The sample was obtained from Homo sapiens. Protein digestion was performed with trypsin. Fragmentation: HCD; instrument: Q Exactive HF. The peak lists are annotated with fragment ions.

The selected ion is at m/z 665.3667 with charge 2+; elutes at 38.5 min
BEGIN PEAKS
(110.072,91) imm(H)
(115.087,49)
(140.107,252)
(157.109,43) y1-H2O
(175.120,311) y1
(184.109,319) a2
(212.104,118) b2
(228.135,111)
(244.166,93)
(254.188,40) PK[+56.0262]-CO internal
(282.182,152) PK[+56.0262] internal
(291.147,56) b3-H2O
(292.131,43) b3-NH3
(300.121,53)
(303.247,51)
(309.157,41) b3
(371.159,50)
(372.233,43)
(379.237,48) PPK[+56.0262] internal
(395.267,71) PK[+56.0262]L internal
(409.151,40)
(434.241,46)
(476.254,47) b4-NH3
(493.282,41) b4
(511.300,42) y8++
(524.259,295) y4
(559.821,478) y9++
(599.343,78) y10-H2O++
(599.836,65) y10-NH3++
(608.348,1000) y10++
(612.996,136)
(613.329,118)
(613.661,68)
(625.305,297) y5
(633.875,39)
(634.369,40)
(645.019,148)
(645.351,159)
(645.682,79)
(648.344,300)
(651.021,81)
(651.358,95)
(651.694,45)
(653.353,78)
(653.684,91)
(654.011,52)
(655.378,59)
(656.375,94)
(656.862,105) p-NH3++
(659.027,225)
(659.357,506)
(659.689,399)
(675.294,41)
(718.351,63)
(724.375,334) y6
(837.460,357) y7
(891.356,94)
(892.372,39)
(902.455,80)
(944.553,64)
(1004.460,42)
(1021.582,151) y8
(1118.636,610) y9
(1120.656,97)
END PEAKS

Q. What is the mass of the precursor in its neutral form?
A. Subtract 1.00728 from the m/z and multiply the result by 2: 1328.719 Da.

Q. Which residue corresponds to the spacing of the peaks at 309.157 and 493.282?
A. The peaks are 184.125 apart, matching lysine (K) with propionylation with residue mass 184.121.

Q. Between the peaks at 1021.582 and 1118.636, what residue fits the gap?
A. Gap of 97.054 observed, consistent with residue mass 97.053 for proline (P).

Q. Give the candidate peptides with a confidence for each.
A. NPPK[+56.0262]LVTPHDR (prob. 0.90)